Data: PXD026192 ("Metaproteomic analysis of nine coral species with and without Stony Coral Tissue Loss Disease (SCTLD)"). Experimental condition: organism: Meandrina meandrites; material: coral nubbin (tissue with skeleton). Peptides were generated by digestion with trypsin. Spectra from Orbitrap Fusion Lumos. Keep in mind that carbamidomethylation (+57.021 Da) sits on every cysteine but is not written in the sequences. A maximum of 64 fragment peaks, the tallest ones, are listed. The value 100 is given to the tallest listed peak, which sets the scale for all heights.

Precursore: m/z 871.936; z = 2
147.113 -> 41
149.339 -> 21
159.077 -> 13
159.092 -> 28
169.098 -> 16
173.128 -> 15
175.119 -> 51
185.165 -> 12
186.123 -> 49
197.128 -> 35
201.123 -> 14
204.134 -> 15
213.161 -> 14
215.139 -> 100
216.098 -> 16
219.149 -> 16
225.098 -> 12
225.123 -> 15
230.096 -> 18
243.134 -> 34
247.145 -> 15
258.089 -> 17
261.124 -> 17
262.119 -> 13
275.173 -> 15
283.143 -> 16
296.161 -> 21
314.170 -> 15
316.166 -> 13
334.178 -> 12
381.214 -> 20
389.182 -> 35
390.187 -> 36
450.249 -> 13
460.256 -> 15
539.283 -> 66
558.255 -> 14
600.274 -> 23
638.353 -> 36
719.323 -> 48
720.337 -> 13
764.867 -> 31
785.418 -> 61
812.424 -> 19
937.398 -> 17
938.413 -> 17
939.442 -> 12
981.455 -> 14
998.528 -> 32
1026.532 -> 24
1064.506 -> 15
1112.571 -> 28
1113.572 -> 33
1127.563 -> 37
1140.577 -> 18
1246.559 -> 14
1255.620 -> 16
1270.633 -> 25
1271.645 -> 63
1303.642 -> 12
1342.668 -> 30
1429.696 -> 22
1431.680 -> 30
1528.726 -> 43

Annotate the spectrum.
215.14 = a2, 539.28 = y5, 785.42 = y7, 147.11 = y1, 1127.56 = y10, 638.35 = y6, 243.13 = b2, 998.53 = y9, 1431.68 = b14-H2O, 1342.67 = y12, 1429.70 = y13, 296.16 = b3-H2O, 381.21 = y3, 1255.62 = y11, 225.12 = b2-H2O, 314.17 = b3, 460.26 = internal NVFV, 316.17 = internal FVS-H2O, 334.18 = internal FVS

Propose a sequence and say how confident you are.
#1 EIASSQENVFVSASFK | 0.99